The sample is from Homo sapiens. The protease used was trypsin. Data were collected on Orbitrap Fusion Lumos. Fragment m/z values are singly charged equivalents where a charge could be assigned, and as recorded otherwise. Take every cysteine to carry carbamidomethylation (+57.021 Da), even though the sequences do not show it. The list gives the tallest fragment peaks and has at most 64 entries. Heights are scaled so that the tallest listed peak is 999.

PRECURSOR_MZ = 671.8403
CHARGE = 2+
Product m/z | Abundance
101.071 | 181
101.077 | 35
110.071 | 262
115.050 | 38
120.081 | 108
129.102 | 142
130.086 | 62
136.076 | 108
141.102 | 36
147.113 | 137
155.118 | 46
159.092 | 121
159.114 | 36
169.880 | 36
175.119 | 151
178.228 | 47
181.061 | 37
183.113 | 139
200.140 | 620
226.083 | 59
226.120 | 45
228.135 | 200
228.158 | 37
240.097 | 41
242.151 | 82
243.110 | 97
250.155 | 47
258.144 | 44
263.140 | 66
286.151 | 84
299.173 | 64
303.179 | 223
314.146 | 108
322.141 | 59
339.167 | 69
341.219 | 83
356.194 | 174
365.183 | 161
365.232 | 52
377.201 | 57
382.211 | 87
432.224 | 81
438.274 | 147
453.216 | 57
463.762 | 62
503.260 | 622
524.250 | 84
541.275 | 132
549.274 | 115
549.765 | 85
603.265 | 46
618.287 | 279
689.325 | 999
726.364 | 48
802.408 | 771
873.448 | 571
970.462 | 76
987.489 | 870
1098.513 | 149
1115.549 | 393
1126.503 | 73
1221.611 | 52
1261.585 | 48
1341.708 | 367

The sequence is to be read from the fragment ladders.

For precursor m/z 671.8403 and charge 2+: neutral mass 1341.666 Da.

For the y series, read from the C-terminus and start from water plus a proton (19.018):
y1 175.119: +156.101 = R
y2 303.179: +128.060 = Q
y3 432.224: +129.045 = E
y4 503.260: +71.036 = A
y5 618.287: +115.027 = D
y6 689.325: +71.038 = A
y7 802.408: +113.083 = L/I
y8 873.448: +71.040 = A
y9 987.489: +114.041 = N
y10 1115.549: +128.060 = Q
Step from the final y ion to the whole peptide (MH+): 227.12 = a gap that fits A + R, or L/I + N, or Q + V (order open)

Stepping through the b ions from the N-terminus, beginning from a proton (1.007):
b2 228.135: +227.128 = a gap that fits A + R, or L/I + N, or Q + V (order open)
b3 356.194: +128.059 = Q
b5 541.275: +185.081 = a gap that fits A + N, or G + Q (order open)

Sequence with mass gaps: [227.128]QNALADAEQR. Mass does not tell L from I, so L stands for either.

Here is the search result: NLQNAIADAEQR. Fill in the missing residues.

NL accounts for the 227.128 gap (calc. 227.127).
The whole peptide comes to 1341.664 Da, against 1341.666 measured.

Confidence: 99%
What each peak is: [(175.119, "y(1)"), (303.179, "y(2)"), (432.224, "y(3)"), (503.260, "y(4)"), (618.287, "y(5)"), (689.325, "y(6)"), (802.408, "y(7)"), (873.448, "y(8)"), (987.489, "y(9)"), (1115.549, "y(10)"), (228.135, "b(2)"), (356.194, "b(3)"), (541.275, "b(5)"), (286.151, "y(2)-NH3"), (970.462, "y(9)-NH3"), (1098.513, "y(10)-NH3"), (549.274, "y(10)-H2O++"), (549.765, "y(10)-NH3++"), (339.167, "b(3)-NH3"), (524.250, "b(5)-NH3"), (200.140, "a(2)"), (242.151, "internal-LQ"), (243.110, "internal-QN"), (299.173, "internal-NAI"), (314.146, "internal-QNA"), (101.071, "imm. Q")]